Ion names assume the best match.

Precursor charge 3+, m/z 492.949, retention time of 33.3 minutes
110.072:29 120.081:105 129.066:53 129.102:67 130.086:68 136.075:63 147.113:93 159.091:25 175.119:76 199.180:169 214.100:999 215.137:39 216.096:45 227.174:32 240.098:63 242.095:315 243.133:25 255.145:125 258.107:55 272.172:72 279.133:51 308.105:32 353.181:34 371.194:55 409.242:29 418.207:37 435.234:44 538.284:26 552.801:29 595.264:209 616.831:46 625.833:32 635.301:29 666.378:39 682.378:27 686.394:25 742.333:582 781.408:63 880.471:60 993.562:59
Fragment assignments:
y1 +K	147.113
y3 +YV	409.242
y4 +E	538.284
y5 +K	666.378
y6 +D	781.408
y7 +V	880.471
y8 +L	993.562
y10++ +EQ	625.833
y11++ +I	682.378
b2 +II	227.174
y1-H2O	129.102
y1-NH3	130.086
y9-NH3++	552.801
y10-H2O++	616.831
a2	199.180
IEQ-H2O internal	353.181
IEQ internal	371.194
imm(Y)	136.075
Match: IIEQLVDKEYVK - 99%
Theoretical neutral mass: 1475.8235 Da | Bonds covered: 9 of 11 | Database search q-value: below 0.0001 | Residues the ladder does not order: E3-Q4, Y10-V11

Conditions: Proteins were cut into peptides with trypsin. Acquired on Q Exactive with HCD.